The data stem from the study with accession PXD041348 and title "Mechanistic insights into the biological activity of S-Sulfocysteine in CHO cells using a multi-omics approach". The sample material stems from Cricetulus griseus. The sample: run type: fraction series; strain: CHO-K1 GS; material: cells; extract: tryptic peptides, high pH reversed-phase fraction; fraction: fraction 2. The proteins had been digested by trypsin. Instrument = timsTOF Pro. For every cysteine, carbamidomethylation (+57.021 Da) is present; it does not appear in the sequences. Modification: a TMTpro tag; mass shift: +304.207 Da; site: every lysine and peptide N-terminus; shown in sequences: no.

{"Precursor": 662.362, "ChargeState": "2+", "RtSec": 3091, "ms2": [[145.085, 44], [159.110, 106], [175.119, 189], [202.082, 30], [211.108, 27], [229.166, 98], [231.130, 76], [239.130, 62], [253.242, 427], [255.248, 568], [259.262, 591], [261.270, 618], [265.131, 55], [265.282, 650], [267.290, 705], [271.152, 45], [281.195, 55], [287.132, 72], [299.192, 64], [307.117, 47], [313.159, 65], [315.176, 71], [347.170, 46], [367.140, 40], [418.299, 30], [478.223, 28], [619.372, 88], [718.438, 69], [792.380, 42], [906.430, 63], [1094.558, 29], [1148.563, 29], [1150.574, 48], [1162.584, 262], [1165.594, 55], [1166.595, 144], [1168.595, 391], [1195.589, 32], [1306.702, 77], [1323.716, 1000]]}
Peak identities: 175.119 is y1; 287.132 is y2-NH3; 418.299 is b1; 478.223 is y4; 619.372 is b3; 718.438 is b4; 792.380 is y7; 906.430 is y8; 1323.716 is p
Putative IDs: {"LNSVQSSER": "probable"}
Molecular formula: C48[13C]7H95N15[15N]2O20; Theoretical neutral mass: 1322.7115 Da; Explained intensity: 22%; Backbone bonds with an ion: 6 of 8; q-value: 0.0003; Organism: Cricetulus griseus; Measured neutral mass: 1322.709 Da; Order not fixed by the main ion series: S6-E8